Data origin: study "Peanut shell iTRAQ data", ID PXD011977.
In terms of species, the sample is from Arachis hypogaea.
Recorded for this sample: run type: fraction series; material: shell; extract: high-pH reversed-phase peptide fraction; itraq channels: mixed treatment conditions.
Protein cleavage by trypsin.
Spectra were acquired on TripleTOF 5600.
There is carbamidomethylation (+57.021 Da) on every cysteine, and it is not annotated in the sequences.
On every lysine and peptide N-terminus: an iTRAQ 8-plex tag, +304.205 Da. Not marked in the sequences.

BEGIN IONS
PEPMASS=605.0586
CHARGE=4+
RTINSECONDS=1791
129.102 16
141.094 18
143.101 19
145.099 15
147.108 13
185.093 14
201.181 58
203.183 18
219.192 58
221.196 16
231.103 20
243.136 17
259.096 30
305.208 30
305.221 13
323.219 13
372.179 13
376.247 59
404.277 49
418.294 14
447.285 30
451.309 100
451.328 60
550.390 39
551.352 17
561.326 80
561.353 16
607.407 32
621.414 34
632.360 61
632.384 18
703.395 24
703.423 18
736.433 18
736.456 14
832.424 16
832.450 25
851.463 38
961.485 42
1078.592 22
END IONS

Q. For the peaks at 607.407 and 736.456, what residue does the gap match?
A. With a residue mass of 129.043, glutamate (E) matches the gap of 129.049.

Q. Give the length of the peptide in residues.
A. Residues: 17.

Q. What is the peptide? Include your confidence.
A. AANAAEELEFETTEGVK 0.99

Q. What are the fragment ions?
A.
y2 +VK	550.390
y3 +G	607.407
y4 +E	736.456
b1 +A	376.247
b2 +A	447.285
b3 +N	561.326
b4 +A	632.360
b5 +A	703.395
b6 +E	832.450
b7 +E	961.485

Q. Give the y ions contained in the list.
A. y2, y3 and y4.

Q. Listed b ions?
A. b1, b2, b3, b4, b5, b6 and b7.